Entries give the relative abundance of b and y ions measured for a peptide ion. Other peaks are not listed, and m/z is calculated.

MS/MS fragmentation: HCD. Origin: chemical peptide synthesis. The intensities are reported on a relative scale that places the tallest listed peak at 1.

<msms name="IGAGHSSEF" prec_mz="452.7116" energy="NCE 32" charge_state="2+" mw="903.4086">
<mz>166.086 171.113 242.150 262.135 299.171 305.651 370.172 436.230 523.262 606.252 610.294 663.273 734.310 739.337 791.332</mz>
<intensity>0.723 0.304 0.018 0.008 0.004 0.010 0.014 0.113 0.064 0.159 0.078 0.151 0.173 0.193 1.000</intensity>
<ann>"y1+" "b2+" "b3+" "b6++" "b4+" "b7++" "b8++" "b5+" "b6+" "y5+" "b7+" "y6+" "y7+" "b8+" "y8+"</ann>
</msms>

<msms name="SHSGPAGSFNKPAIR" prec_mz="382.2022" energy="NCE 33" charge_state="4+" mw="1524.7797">
<mz>175.119 225.098 233.606 269.124 288.203 312.130 341.151 349.719 359.240 369.152 423.253 456.293 466.769 495.280 530.799 537.242 579.325 584.281 584.388 698.431 845.499</mz>
<intensity>1.000 0.385 0.091 0.180 0.046 0.043 0.021 0.048 0.062 0.616 0.054 0.829 0.037 0.130 0.047 0.028 0.046 0.052 0.163 0.195 0.049</intensity>
<ann>"y1+" "b2+" "b5++" "b6++" "y2+" "b3+" "b8++" "y6++" "y3+" "b4+" "y7++" "y4+" "y8++" "y9++" "y10++" "b6+" "y11++" "b12++" "y5+" "y6+" "y7+"</ann>
</msms>

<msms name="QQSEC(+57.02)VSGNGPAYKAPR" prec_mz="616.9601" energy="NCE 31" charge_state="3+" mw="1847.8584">
<mz>175.119 257.124 272.172 343.209 401.732 430.243 471.304 515.775 559.291 608.825 634.367 688.841 705.404 753.362 796.878 802.457 859.478 1117.575</mz>
<intensity>0.391 0.134 0.213 0.435 0.285 0.339 0.201 0.327 1.000 0.552 0.233 0.701 0.174 0.255 0.608 0.372 0.261 0.408</intensity>
<ann>"y1+" "b2+" "y2+" "y3+" "y7++" "y8++" "y4+" "y10++" "y11++" "y12++" "y5+" "y13++" "y6+" "y14++" "y15++" "y7+" "y8+" "y11+"</ann>
</msms>

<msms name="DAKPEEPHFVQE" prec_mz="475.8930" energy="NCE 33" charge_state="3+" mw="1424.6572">
<mz>148.060 187.071 276.119 315.166 335.656 452.712 526.246 541.262 575.780 639.809 670.304 767.357 904.416 1051.484</mz>
<intensity>0.398 0.035 0.012 0.048 0.008 1.000 0.371 0.058 0.097 0.009 0.117 0.090 0.096 0.010</intensity>
<ann>"y1+" "b2+" "y2+" "b3+" "b6++" "b8++" "b9++" "b5+" "b10++" "b11++" "b6+" "b7+" "b8+" "b9+"</ann>
</msms>